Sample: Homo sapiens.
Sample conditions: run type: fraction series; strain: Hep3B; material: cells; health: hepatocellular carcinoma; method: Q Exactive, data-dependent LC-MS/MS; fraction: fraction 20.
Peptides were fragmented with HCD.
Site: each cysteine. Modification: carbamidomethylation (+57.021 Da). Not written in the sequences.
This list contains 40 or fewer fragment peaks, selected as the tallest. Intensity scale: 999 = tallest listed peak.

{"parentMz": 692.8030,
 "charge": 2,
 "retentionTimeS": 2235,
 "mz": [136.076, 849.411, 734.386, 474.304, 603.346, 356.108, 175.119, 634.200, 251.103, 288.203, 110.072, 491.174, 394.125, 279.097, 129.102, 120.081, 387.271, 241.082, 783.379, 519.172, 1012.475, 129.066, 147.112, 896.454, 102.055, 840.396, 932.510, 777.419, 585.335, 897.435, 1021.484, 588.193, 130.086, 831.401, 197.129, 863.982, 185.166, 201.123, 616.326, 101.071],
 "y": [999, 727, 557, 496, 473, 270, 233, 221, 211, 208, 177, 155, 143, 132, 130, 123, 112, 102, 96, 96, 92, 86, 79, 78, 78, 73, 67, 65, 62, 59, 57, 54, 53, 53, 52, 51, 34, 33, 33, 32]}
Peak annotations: 175.119: y1 +R, 288.203: y2 +L, 387.271: y3 +V, 474.304: y4 +S, 603.346: y5 +E, 734.386: y6 +M, 849.411: y7 +D, 1012.475: y8 +Y, 585.335: y5-H2O, 831.401: y7-H2O, 241.082: b2-NH3, 356.108: b3-NH3, 519.172: b4-NH3, 634.200: b5-NH3, 101.071: a1, 251.103: internal DY-CO, 279.097: internal DY, 394.125: internal DYD, 102.055: immonium E, 136.076: immonium Y
Assignment: QEDYDMESVLR (99%)
Mods: none
Precursor error: -4.5 ppm
Residues whose order the peaks leave open: Q1-D3